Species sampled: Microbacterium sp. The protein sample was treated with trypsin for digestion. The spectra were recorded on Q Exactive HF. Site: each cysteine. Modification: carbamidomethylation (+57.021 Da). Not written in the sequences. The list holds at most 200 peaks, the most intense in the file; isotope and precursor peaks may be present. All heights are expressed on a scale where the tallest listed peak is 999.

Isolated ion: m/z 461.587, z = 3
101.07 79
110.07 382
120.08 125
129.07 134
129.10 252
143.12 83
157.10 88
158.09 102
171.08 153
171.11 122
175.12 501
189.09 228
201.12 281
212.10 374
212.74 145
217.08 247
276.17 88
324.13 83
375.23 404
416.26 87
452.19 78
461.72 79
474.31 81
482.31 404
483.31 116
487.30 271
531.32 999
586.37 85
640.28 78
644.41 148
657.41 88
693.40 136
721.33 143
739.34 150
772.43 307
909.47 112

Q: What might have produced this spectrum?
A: GADAHSTVIGVVTR
Chance of being right: 90%

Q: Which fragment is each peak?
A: y5 = 531.32, y1 = 175.12, y3 = 375.23, imm(H) = 110.07, int. TV = 201.12, int. GV-CO = 129.10, int. ST = 189.09, int. ST-H2O = 171.08, b8 = 739.34, y6 = 644.41, b8-H2O = 721.33, b2 = 129.07, int. IG = 171.11, y1-NH3 = 158.09, y2 = 276.17, int. GV = 157.10, int. DAH = 324.13, int. IG-CO = 143.12, y4 = 474.31, a2 = 101.07, b5 = 452.19

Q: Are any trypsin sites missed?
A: No missed cleavages.

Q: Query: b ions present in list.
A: b2, b5 and b8.

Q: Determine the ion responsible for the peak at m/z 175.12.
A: The annotation at m/z 175.12 is y1, which stands for the last residue (R), charge 1+.